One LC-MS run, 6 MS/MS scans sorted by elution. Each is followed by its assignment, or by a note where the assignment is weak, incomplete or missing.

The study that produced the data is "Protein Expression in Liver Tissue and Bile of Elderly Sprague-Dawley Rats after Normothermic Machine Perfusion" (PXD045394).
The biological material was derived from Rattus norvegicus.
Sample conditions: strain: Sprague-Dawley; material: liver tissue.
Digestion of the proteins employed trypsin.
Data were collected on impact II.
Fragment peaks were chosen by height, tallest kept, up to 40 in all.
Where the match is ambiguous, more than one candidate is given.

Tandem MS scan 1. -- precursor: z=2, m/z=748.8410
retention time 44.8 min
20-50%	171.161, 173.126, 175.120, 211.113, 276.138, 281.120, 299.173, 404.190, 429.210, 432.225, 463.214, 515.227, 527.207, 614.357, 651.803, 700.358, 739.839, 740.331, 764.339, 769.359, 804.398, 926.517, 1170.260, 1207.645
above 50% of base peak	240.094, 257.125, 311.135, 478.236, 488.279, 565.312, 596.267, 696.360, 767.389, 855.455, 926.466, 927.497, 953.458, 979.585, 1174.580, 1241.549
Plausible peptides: {"QQASEADAMAATFR": "90%"}
Matched intensity: 32% | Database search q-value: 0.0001
Peak labels:
ion	m/z
y1	175.120
b2-NH3	240.094
b2	257.125
b3-NH3	311.135
b5-NH3	527.207
y5	565.312
y6	696.360
parent-H2O(2+)	739.839
parent-NH3(2+)	740.331
y7	767.389
y9	953.458

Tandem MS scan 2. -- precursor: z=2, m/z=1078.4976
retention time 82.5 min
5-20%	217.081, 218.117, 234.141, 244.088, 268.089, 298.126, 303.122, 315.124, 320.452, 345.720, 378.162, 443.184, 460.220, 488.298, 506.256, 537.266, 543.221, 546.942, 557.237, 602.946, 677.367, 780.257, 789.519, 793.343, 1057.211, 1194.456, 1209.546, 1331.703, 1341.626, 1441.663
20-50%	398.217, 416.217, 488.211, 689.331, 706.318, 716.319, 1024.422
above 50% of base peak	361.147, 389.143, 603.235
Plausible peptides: {"(pyro)-QNYVDLVSSLSSSSEASSQGK": "90%"}
Matched intensity: 44% | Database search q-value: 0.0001
Peak labels:
ion	m/z
int. SE	217.081
a3	361.147
int. YVD	378.162
b3	389.143
b4	488.211
y5	506.256
b5	603.235
b6	716.319

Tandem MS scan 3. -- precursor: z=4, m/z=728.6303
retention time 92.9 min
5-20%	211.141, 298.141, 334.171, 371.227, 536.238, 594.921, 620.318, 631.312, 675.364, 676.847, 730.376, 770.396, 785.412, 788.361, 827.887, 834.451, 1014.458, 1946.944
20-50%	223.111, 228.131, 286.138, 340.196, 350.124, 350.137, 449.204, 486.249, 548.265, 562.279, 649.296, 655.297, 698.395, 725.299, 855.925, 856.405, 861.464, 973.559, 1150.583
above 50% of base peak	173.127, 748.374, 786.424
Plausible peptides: {"SIVDAYVLLNLGDSVTTDHISPAGNIAR": "90%"}
Matched intensity: 42% | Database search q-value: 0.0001
Peak labels:
ion	m/z
a2	173.127
int. VDA	286.138
int. AYV	334.171
b5	486.249
b6-H2O	631.312
y13(2+)	676.847
y7	698.395
b7-H2O	730.376
b7	748.374
y8	785.412
y17(2+)	855.925
b8	861.464
y11	1150.583

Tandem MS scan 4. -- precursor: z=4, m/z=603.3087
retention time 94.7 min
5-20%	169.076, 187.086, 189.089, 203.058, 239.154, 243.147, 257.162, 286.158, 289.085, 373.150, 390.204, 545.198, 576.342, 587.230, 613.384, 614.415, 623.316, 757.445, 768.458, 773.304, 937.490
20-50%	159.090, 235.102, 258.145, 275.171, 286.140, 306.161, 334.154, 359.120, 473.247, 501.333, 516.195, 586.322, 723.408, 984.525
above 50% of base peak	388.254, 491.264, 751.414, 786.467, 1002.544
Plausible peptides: {"KGGFTIFWADDGLDTGDLLLQK": "90%"}
Matched intensity: 69% | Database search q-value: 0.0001
Peak labels:
ion	m/z
immonium W	159.090
b3	243.147
y2-H2O	257.162
y2-NH3	258.145
y2	275.171
int. DGL	286.140
int. FW-CO	306.161
int. FW	334.154
int. ADDG	359.120
int. WAD	373.150
y3	388.254
b5-H2O	473.247
b5	491.264
y4	501.333
y5	614.415
b7	751.414
y7-H2O	768.458
y7	786.467
b8	937.490
y9-H2O	984.525
y9	1002.544

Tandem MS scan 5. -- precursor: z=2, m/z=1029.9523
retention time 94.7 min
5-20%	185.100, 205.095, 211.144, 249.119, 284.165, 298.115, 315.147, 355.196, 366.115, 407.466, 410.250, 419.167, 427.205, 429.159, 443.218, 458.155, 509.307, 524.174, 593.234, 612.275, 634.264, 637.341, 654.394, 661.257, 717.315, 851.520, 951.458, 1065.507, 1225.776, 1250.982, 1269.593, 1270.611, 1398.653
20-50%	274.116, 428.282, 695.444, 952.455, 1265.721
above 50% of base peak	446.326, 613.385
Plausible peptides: {"SWDSWQGFNPFSSGGPFR": "60%"}
Peak labels:
ion	m/z
b2	274.116
y9	951.458
y10	1065.507
y12	1269.593

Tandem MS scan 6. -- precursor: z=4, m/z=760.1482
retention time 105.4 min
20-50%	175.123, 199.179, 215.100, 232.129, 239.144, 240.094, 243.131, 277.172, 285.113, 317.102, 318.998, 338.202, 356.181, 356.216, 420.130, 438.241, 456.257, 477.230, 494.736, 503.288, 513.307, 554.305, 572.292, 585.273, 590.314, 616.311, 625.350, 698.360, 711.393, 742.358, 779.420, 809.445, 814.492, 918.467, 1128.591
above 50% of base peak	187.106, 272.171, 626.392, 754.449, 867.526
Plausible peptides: {"ELLFSVDNSISQSIGGVILFHETLYQK": "90%"}
Matched intensity: 20% | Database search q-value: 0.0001
Peak labels:
ion	m/z
b2	243.131
b3-H2O	338.202
b3	356.216
y3	438.241
b4	503.288
b5	590.314
y14(2+)	809.445
b8	918.467